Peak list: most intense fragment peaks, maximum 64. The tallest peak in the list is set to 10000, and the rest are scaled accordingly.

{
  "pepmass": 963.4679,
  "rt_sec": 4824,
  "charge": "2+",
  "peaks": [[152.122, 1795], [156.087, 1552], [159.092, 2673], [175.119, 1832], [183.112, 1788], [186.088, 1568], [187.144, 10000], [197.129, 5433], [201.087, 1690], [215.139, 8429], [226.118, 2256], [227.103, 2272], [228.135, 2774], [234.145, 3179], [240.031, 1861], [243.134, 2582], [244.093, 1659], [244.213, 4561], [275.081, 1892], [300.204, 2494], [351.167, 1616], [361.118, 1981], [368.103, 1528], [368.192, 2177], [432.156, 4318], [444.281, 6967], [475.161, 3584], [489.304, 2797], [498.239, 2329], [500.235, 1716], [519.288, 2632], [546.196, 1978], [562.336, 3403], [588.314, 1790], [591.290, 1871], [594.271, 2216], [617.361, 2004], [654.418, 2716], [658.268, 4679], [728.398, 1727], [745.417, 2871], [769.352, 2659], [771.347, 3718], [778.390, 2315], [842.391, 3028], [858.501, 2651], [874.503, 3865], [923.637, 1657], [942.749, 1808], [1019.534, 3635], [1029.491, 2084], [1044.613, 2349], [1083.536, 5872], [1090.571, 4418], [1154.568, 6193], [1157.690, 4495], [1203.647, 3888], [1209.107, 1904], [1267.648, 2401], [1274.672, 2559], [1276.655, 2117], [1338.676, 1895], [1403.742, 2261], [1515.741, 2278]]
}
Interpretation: LNC[Carbamidomethyl]AEALAGALAIC[Carbamidomethyl]GFM[Oxidation]K (99%)
Precursor error: +0.2 ppm
Matched intensity: 27%
Bonds covered: 9 of 17
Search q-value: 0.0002
Source protein: 18S rRNA aminocarboxypropyltransferase (EHI_100490, C4M0T7)
Protein's organism: Entamoeba histolytica
Precursor neutral mass: 1924.921 Da
Stretches of unproven order: L1-N2, C3-E5, G9-L11, G15-K18
Peaks accounted for: 228.14 [b2] | 498.24 [y4] | 594.27 [y5-CH4SO] | 658.27 [y5] | 771.35 [y6] | 778.39 [y7-CH4SO] | 842.39 [y7] | 1019.53 [y10-CH4SO] | 1083.54 [y10] | 1090.57 [y11-CH4SO] | 1154.57 [y11] | 1203.65 [y12-CH4SO] | 1267.65 [y12] | 1338.68 [y13] | 1403.74 [y14-CH4SO]

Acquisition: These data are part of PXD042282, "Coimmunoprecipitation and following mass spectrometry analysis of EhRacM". Origin (species): Entamoeba histolytica HM-1:IMSS. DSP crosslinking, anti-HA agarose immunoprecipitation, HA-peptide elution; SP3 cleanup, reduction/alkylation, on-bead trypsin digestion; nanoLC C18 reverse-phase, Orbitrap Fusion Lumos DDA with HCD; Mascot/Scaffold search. Experimental condition: strain: HM-1:IMSS; material: trophozoites; genotype: HA-EhRacM overexpression; treatment: DSP crosslinking; medium: BIS medium; extract: anti-HA co-immunoprecipitation eluate. Digestion protease: trypsin. The instrument used was Orbitrap Fusion Lumos.